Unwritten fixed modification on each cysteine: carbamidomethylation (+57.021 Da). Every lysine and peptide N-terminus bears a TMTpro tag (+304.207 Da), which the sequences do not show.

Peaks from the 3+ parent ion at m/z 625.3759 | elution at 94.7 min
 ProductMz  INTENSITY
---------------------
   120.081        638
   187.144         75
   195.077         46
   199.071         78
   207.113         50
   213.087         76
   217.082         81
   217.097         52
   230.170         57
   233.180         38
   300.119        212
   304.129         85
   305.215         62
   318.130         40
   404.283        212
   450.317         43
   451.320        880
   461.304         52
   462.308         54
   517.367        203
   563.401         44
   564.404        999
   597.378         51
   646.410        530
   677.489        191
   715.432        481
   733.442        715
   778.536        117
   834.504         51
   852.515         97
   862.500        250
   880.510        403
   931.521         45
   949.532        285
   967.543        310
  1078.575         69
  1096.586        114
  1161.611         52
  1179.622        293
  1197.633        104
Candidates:
* VLESFSETLLK | 0.99
Formula: C74[13C]14H146N14[15N]4O25
Monoisotopic mass: 1873.1058 Da
Precursor error: +0.1 ppm
Backbone bonds with an ion: 10 of 10
Observed mass: 1873.106 Da
Ion assignments: 120.08 [imm. F], 199.07 [internal ES-H2O], 217.08 [internal ES], 300.12 [internal SET-H2O], 305.22 [whole tag], 318.13 [internal SET], 404.28 [b(1)], 451.32 [y(1)], 517.37 [b(2)], 564.40 [y(2)], 646.41 [b(3)], 677.49 [y(3)], 715.43 [b(4)-H2O], 733.44 [b(4)], 778.54 [y(4)], 852.52 [a(5)], 862.50 [b(5)-H2O], 880.51 [b(5)], 949.53 [b(6)-H2O], 967.54 [b(6)], 1078.58 [b(7)-H2O], 1096.59 [b(7)], 1179.62 [b(8)-H2O], 1197.63 [b(8)]

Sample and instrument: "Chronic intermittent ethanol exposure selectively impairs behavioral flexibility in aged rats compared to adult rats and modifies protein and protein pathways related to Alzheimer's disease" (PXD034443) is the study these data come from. This one is from Rattus norvegicus. Experimental condition: material: hippocampus; time: young adult (8 weeks old at start); tmt mix: ethanol gavage and water gavage rats; fraction: 11. The protein sample was treated with trypsin for digestion. MS/MS acquired on Q Exactive HF.